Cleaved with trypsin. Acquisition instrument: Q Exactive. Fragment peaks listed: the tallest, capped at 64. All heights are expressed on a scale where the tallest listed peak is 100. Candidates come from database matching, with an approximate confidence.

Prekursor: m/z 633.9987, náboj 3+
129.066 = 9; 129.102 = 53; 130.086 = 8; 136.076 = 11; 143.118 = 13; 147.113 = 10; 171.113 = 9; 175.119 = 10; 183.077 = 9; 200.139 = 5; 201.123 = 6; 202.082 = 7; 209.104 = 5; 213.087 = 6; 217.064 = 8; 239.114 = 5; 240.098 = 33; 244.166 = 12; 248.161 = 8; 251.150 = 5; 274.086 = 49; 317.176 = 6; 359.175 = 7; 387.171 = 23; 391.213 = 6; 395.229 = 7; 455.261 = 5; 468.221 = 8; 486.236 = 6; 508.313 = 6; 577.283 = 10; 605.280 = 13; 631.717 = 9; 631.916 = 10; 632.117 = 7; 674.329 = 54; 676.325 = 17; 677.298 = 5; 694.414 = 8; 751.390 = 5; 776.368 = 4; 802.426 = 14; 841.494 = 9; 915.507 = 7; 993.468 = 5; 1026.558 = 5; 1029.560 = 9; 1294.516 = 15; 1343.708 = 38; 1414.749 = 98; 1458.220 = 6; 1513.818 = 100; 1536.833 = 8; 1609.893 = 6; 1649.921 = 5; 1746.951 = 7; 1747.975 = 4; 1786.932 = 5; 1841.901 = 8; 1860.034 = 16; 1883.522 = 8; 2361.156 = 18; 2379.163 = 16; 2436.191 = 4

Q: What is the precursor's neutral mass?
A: M = (m/z − 1.00728) × 3 = 1898.974 Da.

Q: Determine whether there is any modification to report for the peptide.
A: Yes. Present: acetylation on the N-terminus.

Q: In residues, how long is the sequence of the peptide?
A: Length: 18 residues.

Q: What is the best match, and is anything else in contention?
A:
* (ac)-ACGLVASNLNLKPGECLR (99%)

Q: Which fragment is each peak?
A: y14 1513.82 | y13 1414.75 | y6 674.33 | b3 274.09 | y12 1343.71 | b4 387.17 | y7 802.43 | int(GL-CO) 143.12 | y1 175.12 | y5 577.28 | int(GL) 171.11 | y9 1029.56 | b2 217.06 | y8 915.51 | a4 359.18 | int(SN) 202.08 | b5 486.24 | y3 391.21 | y17 1786.93 | int(NLNL) 455.26

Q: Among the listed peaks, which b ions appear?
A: b2, b3, b4 and b5.

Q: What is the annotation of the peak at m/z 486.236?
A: m/z 486.236 is identified as b5, representing the first 5 residues (ACGLV), charge 1+.

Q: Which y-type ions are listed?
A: y1, y3, y5, y6, y7, y8, y9, y12, y13, y14 and y17.